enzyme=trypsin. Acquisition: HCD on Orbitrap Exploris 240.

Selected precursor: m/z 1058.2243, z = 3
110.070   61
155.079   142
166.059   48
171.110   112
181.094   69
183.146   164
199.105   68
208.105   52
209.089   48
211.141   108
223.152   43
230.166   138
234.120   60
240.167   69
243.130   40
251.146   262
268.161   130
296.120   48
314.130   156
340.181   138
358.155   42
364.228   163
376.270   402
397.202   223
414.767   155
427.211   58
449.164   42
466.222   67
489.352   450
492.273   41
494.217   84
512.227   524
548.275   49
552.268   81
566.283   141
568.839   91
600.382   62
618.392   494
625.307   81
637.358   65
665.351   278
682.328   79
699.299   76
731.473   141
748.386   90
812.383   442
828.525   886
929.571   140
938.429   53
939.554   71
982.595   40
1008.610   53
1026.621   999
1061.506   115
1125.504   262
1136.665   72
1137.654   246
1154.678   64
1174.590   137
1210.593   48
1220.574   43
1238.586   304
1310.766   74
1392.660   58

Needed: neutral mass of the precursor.
It is 3171.651 Da, since (m/z − 1.00728) × 3 gives that value.

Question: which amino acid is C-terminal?
K = lysine.

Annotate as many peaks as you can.
110.070 imm(H), 155.079 internal-PG, 171.110 internal-GL, 181.094 internal-PT-H2O, 183.146 internal-LP-CO, 199.105 internal-PT, 211.141 internal-LP, 223.152 a2, 230.166 tag ion, 243.130 internal-LE, 251.146 b2, 268.161 internal-LPG, 296.120 internal-PTD-H2O, 314.130 internal-PTD, 340.181 internal-PLE, 358.155 internal-LED, 364.228 b3, 376.270 y1, 397.202 internal-PGLE, 414.767 y5++, 427.211 internal-PTDL, 449.164 internal-SDVM(+15.99), 489.352 y2, 512.227 internal-PGLED, 548.275 b5-H2O, 566.283 b5, 568.839 y8-H2O++, 600.382 y3-H2O, 618.392 y3, 625.307 internal-PGLEDL, 637.358 a6, 665.351 b6, 731.473 y4, 748.386 b7-CH4SO, 812.383 b7, 828.525 y5, 929.571 y6, 1008.610 y7-H2O, 1026.621 y7, 1061.506 b10-CH4SO, 1125.504 b10, 1136.665 y8-H2O, 1137.654 y8-NH3, 1154.678 y8, 1174.590 b11-CH4SO, 1210.593 a11, 1220.574 b11-H2O, 1238.586 b11, 1310.766 y10, 1392.660 b13

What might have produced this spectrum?
* IHISDVM(+15.99)PTDLPGLEDLGVQPTPLELK(+229.16) [0.99]